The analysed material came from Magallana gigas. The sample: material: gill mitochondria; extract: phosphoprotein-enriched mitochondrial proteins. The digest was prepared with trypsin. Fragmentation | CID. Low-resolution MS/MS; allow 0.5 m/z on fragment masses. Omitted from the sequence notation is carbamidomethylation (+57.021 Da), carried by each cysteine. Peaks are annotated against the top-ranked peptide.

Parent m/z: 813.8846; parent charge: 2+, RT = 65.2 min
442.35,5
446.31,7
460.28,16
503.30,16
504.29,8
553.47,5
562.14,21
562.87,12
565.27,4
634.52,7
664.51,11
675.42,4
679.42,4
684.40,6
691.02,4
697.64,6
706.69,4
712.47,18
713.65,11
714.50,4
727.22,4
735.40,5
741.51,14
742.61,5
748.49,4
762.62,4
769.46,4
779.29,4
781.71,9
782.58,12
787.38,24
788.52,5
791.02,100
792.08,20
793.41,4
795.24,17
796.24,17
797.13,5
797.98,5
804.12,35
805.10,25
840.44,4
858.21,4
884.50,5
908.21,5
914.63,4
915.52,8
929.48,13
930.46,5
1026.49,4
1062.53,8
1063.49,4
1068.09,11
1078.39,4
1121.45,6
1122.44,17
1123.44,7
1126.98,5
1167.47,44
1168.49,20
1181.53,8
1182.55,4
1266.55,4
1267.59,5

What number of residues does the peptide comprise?
It contains 14 residues.

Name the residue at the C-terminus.
R, arginine.

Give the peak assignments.
562.14 y5 | 1167.47 y10 | 748.49 y13(2+) +TKV | 460.28 b4 | 1168.49 y10 iso1

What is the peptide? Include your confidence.
MTKVPFMTENDSAR
Assignment confidence: 0.99

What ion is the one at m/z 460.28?
At m/z 460.28: b4, corresponding to the first 4 residues (MTKV), charge 1+.

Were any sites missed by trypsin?
1 skipped, after K3.

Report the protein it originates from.
Failed axon connections-like protein (CGI_10004518, K1Q2C5), residues 75 to 88 (shared; other genes: 1).

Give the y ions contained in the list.
y5, y10 and y13.